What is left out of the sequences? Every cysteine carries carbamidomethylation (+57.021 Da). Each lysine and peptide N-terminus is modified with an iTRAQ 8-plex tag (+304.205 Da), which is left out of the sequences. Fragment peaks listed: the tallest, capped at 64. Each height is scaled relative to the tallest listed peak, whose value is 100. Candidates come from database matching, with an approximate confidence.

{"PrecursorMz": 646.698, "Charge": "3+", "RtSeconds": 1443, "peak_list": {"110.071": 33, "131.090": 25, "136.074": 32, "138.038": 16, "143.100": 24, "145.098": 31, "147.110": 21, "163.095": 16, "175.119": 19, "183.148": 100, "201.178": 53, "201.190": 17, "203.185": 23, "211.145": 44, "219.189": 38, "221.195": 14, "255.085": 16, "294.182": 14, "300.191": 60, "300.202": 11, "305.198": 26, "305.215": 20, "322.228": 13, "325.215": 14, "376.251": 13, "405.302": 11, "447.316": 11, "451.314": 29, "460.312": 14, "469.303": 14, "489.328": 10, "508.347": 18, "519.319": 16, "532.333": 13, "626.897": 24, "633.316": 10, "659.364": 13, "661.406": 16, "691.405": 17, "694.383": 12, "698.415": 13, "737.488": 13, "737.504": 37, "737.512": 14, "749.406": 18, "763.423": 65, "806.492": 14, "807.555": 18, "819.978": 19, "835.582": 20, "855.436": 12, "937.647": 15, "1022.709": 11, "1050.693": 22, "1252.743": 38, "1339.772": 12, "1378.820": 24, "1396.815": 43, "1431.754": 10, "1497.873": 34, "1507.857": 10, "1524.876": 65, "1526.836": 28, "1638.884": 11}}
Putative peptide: KVTISDSGELPIA
Est. probability: 0.99
Formula: C72[13C]14H148N20[15N]2O27
Explained intensity: 29%
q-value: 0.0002
Protein match: Peptidyl-prolyl cis-trans isomerase (DS421_19g668240, A0A6B9VCV4)
Fragment annotation: 300.19 (y3), 737.51 (b1), 937.65 (b3), 469.30 (b3++), 1050.69 (b4), 1252.74 (b6), 626.90 (b6++), 1339.77 (b7), 1396.82 (b8), 763.42 (b9++), 1638.88 (b10), 819.98 (b10++), 460.31 (b3-H2O++), 661.41 (b7-H2O++), 1378.82 (b8-H2O), 1507.86 (b9-H2O), 1022.71 (a4), 305.22 (intact tag)

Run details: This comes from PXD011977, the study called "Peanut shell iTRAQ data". The sample material stems from Arachis hypogaea. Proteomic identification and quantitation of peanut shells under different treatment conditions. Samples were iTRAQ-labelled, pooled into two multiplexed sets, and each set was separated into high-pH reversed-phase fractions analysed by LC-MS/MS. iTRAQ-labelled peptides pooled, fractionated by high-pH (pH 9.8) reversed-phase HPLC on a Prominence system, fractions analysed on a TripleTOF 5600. Sample details: run type: fraction series; material: shell; extract: high-pH reversed-phase peptide fraction; itraq channels: mixed treatment conditions. Protease for the digest: trypsin. The spectra were recorded on TripleTOF 5600.